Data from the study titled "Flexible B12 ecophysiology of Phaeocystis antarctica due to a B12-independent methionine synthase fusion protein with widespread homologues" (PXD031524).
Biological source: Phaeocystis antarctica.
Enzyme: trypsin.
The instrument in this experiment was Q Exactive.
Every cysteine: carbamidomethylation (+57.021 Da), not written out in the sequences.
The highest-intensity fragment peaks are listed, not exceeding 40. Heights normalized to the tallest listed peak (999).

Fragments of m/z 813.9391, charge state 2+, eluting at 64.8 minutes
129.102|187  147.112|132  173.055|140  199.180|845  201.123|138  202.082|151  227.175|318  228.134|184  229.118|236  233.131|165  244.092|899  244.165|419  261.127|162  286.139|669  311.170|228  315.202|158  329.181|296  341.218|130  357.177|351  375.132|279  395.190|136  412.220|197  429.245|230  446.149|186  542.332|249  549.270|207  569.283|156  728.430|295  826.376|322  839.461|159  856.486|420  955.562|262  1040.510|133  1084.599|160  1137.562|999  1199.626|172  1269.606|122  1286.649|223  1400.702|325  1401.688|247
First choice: IINSDEVQSVLNAPK
Estimated probability: 0.99
Modified residues: none
Chemical formula: C70H119N19O25
Theoretical neutral mass: 1625.8625 Da
Precursor error: +0.7 ppm
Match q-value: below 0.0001
Source protein: Large ribosomal subunit protein uL4 C-terminal domain-containing protein (PANT1444_LOCUS7470, A0A7S0EDW9)
Location: 294-308
Residues the ladder does not order: S9-V10
Assignments: a(2) at 199.180 | y(8) at 856.486 | y(2) at 244.165 | int(EVQ) at 357.177 | y(13) at 1400.702 | b(2) at 227.175 | y(7) at 728.430 | y(9) at 955.562 | y(5) at 542.332 | int(EV) at 229.118 | y(4) at 429.245 | y(12) at 1286.649 | y(4)-17 at 412.220 | y(1)-18 at 129.102 | int(NSDE) at 446.149 | int(IN) at 228.134 | y(11) at 1199.626 | y(10) at 1084.599 | y(8)-17 at 839.461 | y(3) at 315.202 | int(NS) at 202.082 | int(EV-28) at 201.123 | y(1) at 147.112 | b(3) at 341.218